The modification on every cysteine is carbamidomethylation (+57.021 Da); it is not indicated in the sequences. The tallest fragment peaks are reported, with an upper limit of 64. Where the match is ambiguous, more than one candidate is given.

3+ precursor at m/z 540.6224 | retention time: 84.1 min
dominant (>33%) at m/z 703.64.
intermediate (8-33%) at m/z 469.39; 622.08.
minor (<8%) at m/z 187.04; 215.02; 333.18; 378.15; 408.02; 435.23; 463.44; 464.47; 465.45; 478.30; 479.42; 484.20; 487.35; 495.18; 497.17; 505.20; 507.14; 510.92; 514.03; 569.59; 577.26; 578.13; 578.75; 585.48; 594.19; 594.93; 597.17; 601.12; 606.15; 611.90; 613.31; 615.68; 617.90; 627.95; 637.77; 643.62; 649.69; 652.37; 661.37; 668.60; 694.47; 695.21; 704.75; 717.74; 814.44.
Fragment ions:
  408.02 y7(2+)
  514.03 y9(2+) +VL
  622.08 y11(2+) +SE
  703.64 y12(2+) +Y
  469.39 y12(3+)
  215.02 b2 +DV
  694.47 y12-H2O(2+)
  187.04 a2
Peptide candidates: {"DVYSEVLPALKKEE": 0.99}
Modifications: none
Intensity explained: 67%
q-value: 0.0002
Source protein: Hydrolase C26A3.11 (SPAC26A3.11, Q10166)
Measured neutral mass: 1618.845 Da
Residues whose order the peaks leave open: D1-V2, S4-E5, V6-L7, P8-E14

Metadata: Taxon: Schizosaccharomyces pombe OY26. Conditions of this sample: strain: oy26; material: whole cell lysate; extract: in-gel digest with AspN. The digestion used Asp-N. Precursors were fragmented using CID; instrument: LTQ Orbitrap Elite. MS2 resolution: low (0.5 m/z tolerance).